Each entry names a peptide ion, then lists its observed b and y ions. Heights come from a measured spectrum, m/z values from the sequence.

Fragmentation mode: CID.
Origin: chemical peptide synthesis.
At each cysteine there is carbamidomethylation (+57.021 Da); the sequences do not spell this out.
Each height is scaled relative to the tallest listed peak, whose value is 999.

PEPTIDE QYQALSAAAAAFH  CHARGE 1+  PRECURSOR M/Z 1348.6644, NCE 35
420.188	16	b3+
445.219	125	y4+
516.257	265	y5+
587.294	952	y6+
604.309	47	b5+
658.331	250	y7+
691.341	31	b6+
745.363	671	y8+
762.378	47	b7+
833.415	187	b8+
858.447	187	y9+
904.452	312	b9+
929.484	172	y10+
975.489	531	b10+
1046.526	843	b11+
1057.542	125	y11+
1193.595	999	b12+
1220.606	47	y12+

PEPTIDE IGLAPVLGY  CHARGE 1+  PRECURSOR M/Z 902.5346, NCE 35
352.187	90	y3+
355.234	40	b4+
451.255	20	y4+
452.287	30	b5+
548.308	999	y5+
551.355	360	b6+
619.345	210	y6+
664.439	480	b7+
721.461	200	b8+
732.429	20	y7+

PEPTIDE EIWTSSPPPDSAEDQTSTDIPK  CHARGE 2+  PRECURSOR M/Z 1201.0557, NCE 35
472.277	10	y4+
530.261	30	b4+
573.324	20	y5+
660.356	30	y6+
704.325	70	b6+
761.404	30	y7+
801.378	50	b7+
849.397	799	y16++
892.913	100	y17++
936.429	20	y18++
986.953	70	y19++
1004.490	30	y9+
1079.992	180	y20++
1110.510	30	b10+
1133.532	40	y10+
1268.579	10	b12+
1291.601	80	y12+
1397.622	10	b13+
1503.681	40	y14+
1600.734	140	y15+
1640.708	20	b15+
1697.786	999	y16+
1741.755	20	b16+
1784.818	100	y17+
1871.850	40	y18+
1972.898	10	y19+

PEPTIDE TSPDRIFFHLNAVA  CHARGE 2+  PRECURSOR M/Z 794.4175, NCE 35
487.287	10	y5+
551.277	60	b9++
557.268	10	b5+
594.338	30	y10++
607.819	70	b10++
624.346	60	y6+
664.841	340	b11++
670.352	40	b6+
700.378	999	y12++
743.894	40	y13++
749.894	899	b13++
771.415	90	y7+
817.420	80	b7+
918.483	30	y8+
964.489	120	b8+
1101.548	100	b9+
1214.632	60	b10+

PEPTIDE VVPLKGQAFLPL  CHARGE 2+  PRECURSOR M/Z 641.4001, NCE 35
229.155	70	y2+
342.239	20	y3+
527.326	10	b10++
542.332	999	y10++
745.424	10	y7+
793.493	10	b8+
940.561	30	b9+
1053.646	170	b10+
1083.656	60	y10+